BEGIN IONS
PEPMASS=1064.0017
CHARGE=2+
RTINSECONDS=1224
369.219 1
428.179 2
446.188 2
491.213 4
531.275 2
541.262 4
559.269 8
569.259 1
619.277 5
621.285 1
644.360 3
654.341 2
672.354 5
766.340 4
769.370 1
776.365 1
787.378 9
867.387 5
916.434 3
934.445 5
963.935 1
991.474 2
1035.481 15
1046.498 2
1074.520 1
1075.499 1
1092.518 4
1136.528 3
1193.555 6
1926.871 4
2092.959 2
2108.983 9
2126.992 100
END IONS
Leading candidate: LSDGSVLDFGTPATFQDNSR
Certainty: 99%
Elemental formula: C91H139N25O34
Cleavages seen: 11 of 19
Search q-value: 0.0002
Organism: Akkermansia muciniphila
Observed mass: 2125.989 Da
Termini: one end was not made by the enzyme
Stretches of unproven order: L1-S2, D3-V6, P12-A13, D17-R20
Explained peaks: {"491.21": "y4", "619.28": "y5 +Q", "766.34": "y6 +F", "867.39": "y7 +T", "1035.48": "y9 +PA", "1136.53": "y10 +T", "1193.56": "y11 +G", "1926.87": "y18", "963.94": "y18^2", "559.27": "b6", "672.35": "b7 +L", "787.38": "b8 +D", "934.45": "b9 +F", "991.47": "b10 +G", "1092.52": "b11 +T", "541.26": "b6-H2O", "654.34": "b7-H2O", "769.37": "b8-H2O", "916.43": "b9-H2O", "531.28": "a6", "644.36": "a7", "2126.99": "p"}

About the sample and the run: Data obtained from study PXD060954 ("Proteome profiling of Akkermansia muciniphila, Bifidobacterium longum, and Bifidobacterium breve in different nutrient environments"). Sample from Akkermansia muciniphila ATCC BAA-835. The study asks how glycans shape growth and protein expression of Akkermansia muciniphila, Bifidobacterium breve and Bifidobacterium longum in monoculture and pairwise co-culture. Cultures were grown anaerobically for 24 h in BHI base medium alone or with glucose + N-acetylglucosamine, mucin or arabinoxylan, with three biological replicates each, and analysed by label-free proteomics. Sample conditions: strain: ATCC BAA-835; treatment: monoculture; medium: BHI base medium; material: cell pellet; time: 24 h. Proteins were proteolysed with trypsin. Spectra from timsTOF Pro.